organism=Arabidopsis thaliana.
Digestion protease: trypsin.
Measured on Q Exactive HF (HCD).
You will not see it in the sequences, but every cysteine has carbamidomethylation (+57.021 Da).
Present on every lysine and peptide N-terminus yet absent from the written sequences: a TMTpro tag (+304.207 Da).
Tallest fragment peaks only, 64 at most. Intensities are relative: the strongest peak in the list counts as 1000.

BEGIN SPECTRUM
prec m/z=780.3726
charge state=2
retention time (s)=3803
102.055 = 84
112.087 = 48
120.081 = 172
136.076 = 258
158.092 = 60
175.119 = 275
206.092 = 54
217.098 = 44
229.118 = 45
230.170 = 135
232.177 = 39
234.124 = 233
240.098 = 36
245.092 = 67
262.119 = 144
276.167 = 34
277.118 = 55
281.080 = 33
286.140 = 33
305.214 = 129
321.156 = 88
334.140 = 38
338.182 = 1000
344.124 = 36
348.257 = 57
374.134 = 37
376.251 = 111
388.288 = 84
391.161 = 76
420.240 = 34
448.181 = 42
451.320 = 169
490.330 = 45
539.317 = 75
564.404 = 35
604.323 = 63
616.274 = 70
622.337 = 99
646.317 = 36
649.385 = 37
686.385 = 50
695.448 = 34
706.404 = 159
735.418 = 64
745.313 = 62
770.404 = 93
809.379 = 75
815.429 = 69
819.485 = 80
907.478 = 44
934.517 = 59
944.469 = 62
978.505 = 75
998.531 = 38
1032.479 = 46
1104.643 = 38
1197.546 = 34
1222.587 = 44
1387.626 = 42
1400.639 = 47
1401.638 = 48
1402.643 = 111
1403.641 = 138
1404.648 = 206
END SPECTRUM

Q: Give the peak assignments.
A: 175.119 = y1+ +R, 338.182 = y2+ +Y, 616.274 = y4+ +YD, 745.313 = y5+ +E, 376.251 = b1+ +A, 539.317 = b2+ +Y, 686.385 = b3+ +F, 815.429 = b4+ +E, 944.469 = b5+ +E, 158.092 = y1-NH3+, 321.156 = y2-NH3+, 348.257 = a1+, 277.118 = int FE, 102.055 = immonium E, 112.087 = immonium R-NH3, 120.081 = immonium F, 136.076 = immonium Y, 305.214 = intact tag

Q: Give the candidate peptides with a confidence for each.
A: AYFEEYDYR
Confidence: almost certain

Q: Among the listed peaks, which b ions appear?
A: b1, b2, b3, b4 and b5.

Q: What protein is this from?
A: Translocase of chloroplast 159, chloroplastic (TOC159, O81283), residues 1169 to 1177 (not unique: other genes encoding it, 4).

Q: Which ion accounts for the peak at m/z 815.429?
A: You are looking at b4+ at m/z 815.429, which corresponds to the first 4 residues (AYFE), charge 1+.